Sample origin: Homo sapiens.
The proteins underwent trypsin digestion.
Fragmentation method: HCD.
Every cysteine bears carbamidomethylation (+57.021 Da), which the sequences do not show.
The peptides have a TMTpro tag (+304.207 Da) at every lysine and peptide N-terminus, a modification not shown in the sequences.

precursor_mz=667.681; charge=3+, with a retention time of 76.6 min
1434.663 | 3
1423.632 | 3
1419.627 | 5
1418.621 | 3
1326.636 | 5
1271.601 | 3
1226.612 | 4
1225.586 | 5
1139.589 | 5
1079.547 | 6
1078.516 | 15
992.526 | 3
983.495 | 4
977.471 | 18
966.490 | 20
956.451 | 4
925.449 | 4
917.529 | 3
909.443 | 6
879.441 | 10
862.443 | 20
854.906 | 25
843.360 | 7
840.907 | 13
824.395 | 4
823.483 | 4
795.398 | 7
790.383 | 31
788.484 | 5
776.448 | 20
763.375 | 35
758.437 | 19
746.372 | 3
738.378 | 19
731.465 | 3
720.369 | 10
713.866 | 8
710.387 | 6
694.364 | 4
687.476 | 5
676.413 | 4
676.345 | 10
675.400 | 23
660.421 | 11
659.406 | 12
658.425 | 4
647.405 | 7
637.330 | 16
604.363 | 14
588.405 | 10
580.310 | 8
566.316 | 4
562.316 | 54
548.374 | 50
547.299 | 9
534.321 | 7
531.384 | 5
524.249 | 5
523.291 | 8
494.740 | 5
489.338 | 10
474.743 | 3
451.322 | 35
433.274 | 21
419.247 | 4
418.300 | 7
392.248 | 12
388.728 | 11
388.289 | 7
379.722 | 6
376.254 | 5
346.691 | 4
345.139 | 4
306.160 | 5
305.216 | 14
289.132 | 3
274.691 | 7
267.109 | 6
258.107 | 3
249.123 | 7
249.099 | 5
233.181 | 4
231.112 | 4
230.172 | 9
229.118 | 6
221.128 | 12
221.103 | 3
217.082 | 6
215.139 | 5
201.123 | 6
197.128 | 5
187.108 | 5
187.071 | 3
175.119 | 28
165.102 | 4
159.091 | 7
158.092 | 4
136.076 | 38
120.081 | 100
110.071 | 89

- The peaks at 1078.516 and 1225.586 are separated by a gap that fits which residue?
  Taking the difference yields 147.070, in agreement with phenylalanine (F), residue mass 147.068.

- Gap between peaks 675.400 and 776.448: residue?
  The distance between the peaks is 101.048, which fits the residue mass of threonine (T), 101.048.

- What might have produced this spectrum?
  QEITFTDVSEQLMR (prob. 0.99)

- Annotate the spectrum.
  imm(F) at 120.08; y1-NH3 at 158.09; y1 at 175.12; y2-NH3 at 289.13; tag ion at 305.22; y2 at 306.16; SEQ internal at 345.14; y3 at 419.25; b1 at 433.27; a2 at 534.32; y4 at 547.30; b2 at 562.32; a3 at 647.41; b3 at 675.40; y5 at 676.35; y12^2+ at 720.37; b4-H2O at 758.44; y6 at 763.38; b4 at 776.45; y7 at 862.44; y8 at 977.47; y9 at 1078.52; b7 at 1139.59; y10 at 1225.59; y11 at 1326.64

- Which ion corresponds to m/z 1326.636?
  m/z 1326.636, ion y11, the last 11 residues (TFTDVSEQLMR), charge 1+.

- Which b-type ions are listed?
  b1, b2, b3, b4 and b7.

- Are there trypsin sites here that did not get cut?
  No site was missed.

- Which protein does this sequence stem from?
  Zinc finger protein 148 (ZNF148, Q9UQR1), residues 116 to 129.